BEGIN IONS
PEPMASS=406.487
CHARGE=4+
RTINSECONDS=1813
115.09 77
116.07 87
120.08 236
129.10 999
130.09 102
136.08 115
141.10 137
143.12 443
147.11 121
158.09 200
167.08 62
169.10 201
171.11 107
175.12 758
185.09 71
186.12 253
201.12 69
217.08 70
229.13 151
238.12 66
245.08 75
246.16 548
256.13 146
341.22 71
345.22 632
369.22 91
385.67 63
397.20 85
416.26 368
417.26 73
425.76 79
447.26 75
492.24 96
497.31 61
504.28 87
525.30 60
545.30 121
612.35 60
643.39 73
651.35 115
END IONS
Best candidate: GKPSALKPAIDEAVAR
Confidence in the match: highly likely, 90%
Chemical formula: C71H123N21O22
Monoisotopic mass: 1621.9152 Da
Matched intensity: 62%
Bonds covered: 7 of 15
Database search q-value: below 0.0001
Observed mass: 1621.919 Da
Peak labels: {"internal AV-CO": 143.12, "y1-NH3": 158.09, "internal PS-H2O": 167.08, "b2-NH3": 169.10, "internal AV": 171.11, "y1": 175.12, "internal PS": 185.09, "b2": 186.12, "internal DE-CO": 217.08, "y2-NH3": 229.13, "internal PSA-H2O": 238.12, "internal DE": 245.08, "y2": 246.16, "internal PSA": 256.13, "y3": 345.22, "internal PSAL": 369.22, "y4": 416.26, "b9²⁺": 425.76, "internal PSALK": 497.31, "y5": 545.30}

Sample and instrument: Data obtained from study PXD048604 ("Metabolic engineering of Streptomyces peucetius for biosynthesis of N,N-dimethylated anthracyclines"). Sample organism: Streptomyces peucetius subsp. caesius. Biomass lysed in SDS buffer, chloroform-methanol precipitation, RapiGest, DTT/iodoacetamide, trypsin digestion, StageTip C18 desalting; nanoLC (HSS T3 C18) on Q Exactive HF, positive DDA, MaxQuant LFQ. Proteins were proteolysed with trypsin. Tandem mass spectra were obtained on Q Exactive HF by means of HCD fragmentation.